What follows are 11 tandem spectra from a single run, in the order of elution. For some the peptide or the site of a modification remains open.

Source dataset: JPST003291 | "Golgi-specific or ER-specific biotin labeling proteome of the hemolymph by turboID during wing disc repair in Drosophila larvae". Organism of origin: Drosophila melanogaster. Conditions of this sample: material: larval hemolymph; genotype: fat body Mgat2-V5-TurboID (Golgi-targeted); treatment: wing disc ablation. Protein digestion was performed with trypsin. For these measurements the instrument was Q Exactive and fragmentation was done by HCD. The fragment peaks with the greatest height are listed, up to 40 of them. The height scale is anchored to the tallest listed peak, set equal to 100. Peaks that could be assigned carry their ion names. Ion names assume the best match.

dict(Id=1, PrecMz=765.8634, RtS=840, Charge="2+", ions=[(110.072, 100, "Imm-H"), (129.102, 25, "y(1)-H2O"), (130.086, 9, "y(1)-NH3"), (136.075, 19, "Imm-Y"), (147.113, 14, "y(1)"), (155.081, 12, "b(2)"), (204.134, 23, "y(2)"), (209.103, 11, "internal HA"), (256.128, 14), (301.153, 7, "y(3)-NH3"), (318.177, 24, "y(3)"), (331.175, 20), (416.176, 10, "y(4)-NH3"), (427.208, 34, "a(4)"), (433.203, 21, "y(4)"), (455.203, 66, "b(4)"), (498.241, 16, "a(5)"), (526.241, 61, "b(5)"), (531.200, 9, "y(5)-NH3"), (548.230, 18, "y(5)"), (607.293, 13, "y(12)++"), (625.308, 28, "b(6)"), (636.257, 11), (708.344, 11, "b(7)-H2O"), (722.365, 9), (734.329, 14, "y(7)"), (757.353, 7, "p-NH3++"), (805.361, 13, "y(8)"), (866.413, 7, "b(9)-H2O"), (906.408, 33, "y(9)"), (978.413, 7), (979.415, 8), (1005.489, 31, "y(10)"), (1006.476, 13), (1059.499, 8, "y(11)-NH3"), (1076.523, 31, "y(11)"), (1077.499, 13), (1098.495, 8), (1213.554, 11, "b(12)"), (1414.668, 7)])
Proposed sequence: (+26.02)-AGYHAVTASVDDNGK
Certainty: 0.90
PTMs: an acetaldehyde adduct on the N-terminus; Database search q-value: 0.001; Residues the ladder does not order: A1-G2, S9-V10

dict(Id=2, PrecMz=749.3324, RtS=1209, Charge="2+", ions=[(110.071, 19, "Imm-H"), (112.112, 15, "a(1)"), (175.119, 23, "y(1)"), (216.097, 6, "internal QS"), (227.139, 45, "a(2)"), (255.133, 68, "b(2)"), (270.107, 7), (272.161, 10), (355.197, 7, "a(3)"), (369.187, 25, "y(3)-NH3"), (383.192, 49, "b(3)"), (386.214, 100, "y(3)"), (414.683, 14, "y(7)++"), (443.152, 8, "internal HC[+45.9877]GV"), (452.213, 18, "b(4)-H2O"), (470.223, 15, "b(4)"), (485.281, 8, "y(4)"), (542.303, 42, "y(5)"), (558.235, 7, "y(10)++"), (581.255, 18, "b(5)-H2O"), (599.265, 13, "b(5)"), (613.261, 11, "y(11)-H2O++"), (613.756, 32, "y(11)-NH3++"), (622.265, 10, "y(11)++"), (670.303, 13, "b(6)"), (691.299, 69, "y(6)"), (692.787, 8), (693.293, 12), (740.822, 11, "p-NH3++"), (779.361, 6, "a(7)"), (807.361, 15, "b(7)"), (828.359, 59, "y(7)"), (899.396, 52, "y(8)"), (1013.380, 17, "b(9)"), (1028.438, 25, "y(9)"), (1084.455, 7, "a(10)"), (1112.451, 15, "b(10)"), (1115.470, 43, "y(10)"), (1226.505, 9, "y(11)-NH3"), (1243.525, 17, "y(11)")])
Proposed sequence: [+26.0157]-LDQSEAHC[+45.9877]GVPNR
Certainty: 0.35
Competing matches: something else, 0.65

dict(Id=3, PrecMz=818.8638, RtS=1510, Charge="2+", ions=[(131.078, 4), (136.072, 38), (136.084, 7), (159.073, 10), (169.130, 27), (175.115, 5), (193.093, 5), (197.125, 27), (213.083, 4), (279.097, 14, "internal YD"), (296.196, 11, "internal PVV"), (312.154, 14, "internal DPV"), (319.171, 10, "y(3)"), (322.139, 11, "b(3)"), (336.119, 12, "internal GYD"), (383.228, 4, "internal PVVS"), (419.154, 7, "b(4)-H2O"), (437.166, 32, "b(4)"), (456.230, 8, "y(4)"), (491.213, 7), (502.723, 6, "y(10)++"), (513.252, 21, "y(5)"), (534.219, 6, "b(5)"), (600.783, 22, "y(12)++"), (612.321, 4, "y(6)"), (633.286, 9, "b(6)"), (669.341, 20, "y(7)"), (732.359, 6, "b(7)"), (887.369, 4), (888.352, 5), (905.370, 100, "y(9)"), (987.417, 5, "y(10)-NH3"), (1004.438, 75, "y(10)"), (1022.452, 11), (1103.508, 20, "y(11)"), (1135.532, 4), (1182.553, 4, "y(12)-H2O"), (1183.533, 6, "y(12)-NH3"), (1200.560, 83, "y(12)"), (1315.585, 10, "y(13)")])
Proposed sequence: TGYDPVVSC[+45.9877]GVGHGSR
Certainty: 0.90

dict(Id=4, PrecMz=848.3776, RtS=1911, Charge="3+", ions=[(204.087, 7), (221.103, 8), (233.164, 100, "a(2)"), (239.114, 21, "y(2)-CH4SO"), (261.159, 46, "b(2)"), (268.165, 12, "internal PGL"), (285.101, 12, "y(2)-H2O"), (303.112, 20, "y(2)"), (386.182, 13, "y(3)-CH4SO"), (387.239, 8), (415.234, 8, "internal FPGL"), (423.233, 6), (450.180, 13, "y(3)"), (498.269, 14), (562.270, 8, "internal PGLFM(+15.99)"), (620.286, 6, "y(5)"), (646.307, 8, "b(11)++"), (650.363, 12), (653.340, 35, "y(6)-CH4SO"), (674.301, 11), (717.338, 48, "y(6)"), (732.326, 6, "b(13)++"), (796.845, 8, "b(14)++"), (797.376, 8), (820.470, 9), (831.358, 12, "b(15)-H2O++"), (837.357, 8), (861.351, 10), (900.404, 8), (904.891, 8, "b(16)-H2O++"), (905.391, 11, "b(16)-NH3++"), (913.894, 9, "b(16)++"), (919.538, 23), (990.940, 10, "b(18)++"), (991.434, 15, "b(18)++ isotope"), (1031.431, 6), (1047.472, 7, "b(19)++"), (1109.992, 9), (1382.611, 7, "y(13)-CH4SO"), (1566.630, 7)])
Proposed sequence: FIVNEGHHYGHGDESFPGLFM(+15.99)H
Certainty: 0.90
PTMs: oxidation on M21; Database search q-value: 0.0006; Peptide ends: one end was not made by the enzyme; Residues the ladder does not order: F1-I2, V3-H11, G12-D13, S15-F16, M21-H22

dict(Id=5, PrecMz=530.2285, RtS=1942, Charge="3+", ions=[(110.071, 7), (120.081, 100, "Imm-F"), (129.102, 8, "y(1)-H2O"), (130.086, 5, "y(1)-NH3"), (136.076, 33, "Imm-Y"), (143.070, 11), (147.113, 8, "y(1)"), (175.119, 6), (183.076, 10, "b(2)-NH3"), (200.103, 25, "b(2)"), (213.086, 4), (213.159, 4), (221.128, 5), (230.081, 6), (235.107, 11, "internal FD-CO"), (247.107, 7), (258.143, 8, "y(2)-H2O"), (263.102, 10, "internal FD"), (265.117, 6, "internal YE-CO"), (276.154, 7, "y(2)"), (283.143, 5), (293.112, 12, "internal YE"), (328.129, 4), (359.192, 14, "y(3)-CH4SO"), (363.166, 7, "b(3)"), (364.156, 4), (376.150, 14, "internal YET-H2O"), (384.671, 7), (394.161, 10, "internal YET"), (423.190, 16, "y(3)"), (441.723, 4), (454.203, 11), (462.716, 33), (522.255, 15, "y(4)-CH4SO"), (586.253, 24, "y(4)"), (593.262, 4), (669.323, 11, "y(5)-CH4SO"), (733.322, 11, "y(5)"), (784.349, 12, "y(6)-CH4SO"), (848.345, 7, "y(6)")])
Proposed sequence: AQYETFDFYM(+15.99)EK with an M+1 precursor
Certainty: 0.99
PTMs: oxidation on M10; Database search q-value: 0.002; Residues the ladder does not order: A1-Q2, E4-F6

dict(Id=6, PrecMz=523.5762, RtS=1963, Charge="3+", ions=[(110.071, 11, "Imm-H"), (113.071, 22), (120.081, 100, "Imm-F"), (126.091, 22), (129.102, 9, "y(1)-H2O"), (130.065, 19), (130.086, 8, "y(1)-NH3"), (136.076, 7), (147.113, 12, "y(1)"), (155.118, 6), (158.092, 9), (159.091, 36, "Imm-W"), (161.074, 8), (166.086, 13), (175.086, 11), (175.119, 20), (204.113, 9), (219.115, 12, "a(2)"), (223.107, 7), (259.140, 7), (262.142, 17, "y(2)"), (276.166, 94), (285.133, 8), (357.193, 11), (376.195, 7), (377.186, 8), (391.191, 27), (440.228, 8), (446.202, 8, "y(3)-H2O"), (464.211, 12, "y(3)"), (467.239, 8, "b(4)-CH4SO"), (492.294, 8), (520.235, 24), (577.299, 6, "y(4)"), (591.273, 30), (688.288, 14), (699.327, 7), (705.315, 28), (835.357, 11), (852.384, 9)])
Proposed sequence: M(+15.99)VFHEGQFLW(+15.99)DK
Certainty: 0.40
Competing matches: something else, 0.60

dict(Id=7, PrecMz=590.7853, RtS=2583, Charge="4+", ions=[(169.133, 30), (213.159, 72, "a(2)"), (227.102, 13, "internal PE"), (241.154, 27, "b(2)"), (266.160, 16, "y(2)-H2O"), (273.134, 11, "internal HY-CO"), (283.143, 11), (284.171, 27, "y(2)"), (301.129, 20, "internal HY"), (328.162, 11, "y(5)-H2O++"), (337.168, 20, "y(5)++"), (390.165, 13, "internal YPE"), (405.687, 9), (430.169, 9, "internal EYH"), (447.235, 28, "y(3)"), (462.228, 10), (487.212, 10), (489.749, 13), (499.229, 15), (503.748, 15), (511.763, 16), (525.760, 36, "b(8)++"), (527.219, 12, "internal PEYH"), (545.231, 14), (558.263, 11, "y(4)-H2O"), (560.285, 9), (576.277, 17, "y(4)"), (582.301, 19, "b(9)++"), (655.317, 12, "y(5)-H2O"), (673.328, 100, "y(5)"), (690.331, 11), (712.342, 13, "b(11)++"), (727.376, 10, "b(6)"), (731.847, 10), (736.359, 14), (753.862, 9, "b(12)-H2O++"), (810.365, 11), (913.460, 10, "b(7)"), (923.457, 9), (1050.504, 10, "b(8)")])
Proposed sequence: (+26.02)-TIVSHYWHLMETYPEYHK
Certainty: 0.85
Competing matches: something else, 0.15
PTMs: an acetaldehyde adduct on the N-terminus; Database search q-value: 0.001; Residues the ladder does not order: T1-I2, V3-Y6, M10-E11, T12-Y13, H17-K18

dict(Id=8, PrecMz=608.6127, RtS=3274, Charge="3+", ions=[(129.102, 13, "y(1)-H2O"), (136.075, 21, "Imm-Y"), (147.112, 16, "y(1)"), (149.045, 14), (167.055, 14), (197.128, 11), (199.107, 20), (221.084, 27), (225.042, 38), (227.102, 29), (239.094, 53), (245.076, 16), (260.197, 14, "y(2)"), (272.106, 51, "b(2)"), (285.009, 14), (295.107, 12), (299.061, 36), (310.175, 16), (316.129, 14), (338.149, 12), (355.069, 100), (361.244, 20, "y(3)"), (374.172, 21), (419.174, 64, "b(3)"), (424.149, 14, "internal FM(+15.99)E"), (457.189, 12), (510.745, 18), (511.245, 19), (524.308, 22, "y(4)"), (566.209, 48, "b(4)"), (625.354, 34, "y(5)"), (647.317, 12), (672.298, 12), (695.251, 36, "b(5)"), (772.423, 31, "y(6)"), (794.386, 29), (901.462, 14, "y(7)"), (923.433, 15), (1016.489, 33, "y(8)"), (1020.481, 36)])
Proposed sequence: (+26.02)-MNFM(+15.99)EIDEFTYTLK
Certainty: 0.90
PTMs: an acetaldehyde adduct on the N-terminus and oxidation on M4; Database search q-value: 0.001; Residues the ladder does not order: M1-N2

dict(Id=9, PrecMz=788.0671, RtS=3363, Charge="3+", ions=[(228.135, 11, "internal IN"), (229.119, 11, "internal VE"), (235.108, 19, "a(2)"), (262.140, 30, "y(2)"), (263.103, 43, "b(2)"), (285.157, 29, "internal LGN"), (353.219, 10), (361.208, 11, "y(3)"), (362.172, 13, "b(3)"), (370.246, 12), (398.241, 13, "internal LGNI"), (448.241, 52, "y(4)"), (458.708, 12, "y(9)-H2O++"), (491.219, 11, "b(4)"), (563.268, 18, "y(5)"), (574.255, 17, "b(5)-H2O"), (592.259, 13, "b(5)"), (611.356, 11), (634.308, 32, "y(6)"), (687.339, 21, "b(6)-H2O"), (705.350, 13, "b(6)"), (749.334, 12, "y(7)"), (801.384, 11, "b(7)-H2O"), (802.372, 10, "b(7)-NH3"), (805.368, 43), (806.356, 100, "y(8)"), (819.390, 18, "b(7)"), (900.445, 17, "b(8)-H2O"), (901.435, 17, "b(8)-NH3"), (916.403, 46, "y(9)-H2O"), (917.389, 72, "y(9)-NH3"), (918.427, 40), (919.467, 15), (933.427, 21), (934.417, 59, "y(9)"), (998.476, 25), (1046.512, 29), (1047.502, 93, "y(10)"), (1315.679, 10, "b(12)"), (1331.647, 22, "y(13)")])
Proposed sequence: FDVETINVLGNIIQGN(+0.98)ADSVDK
Certainty: 0.98
PTMs: deamidation on N16; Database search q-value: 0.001; Residues the ladder does not order: F1-D2, V8-L9, G10-I12, D21-K22

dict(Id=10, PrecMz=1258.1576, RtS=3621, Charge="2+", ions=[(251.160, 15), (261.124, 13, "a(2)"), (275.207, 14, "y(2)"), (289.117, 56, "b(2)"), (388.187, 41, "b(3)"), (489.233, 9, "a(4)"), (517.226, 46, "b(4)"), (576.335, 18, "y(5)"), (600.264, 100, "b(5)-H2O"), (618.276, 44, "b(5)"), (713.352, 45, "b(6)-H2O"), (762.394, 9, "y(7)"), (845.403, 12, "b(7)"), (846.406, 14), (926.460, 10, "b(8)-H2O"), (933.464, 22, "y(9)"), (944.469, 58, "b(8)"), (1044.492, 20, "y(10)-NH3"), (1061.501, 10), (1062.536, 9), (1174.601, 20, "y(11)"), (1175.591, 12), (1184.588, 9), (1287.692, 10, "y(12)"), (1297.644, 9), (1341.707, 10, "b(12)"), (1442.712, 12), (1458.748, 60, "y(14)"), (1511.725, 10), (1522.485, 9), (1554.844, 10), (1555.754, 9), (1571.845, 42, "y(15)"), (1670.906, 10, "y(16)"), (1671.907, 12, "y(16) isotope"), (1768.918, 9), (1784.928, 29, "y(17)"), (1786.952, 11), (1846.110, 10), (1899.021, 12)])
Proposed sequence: (+26.02)-FDVETINVLGNIIQGNADSVDKK
Certainty: 0.90
PTMs: an acetaldehyde adduct on the N-terminus; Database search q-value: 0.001; Residues the ladder does not order: F1-D2, G10-N11, I13-Q14, G15-N16, A17-D18, S19-D21

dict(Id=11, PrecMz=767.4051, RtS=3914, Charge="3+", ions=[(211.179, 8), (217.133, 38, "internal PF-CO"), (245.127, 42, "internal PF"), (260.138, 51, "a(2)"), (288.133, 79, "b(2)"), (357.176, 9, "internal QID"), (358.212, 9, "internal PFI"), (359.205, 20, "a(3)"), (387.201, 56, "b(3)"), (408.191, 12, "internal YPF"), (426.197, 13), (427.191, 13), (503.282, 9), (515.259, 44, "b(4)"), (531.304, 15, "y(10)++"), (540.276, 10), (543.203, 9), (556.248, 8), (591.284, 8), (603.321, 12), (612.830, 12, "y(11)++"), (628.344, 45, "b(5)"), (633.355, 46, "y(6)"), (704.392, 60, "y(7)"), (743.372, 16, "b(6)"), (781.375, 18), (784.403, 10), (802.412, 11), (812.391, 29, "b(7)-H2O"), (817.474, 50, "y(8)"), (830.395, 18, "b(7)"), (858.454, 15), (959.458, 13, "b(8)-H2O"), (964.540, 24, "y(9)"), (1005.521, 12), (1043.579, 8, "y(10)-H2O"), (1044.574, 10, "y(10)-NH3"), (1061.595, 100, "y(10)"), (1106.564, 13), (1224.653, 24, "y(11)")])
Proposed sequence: (+26.02)-NFVQIDSFVYPFIAGTNTIK
Certainty: 0.90
PTMs: an acetaldehyde adduct on the N-terminus; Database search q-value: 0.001; Residues the ladder does not order: N1-F2, F8-V9, G15-K20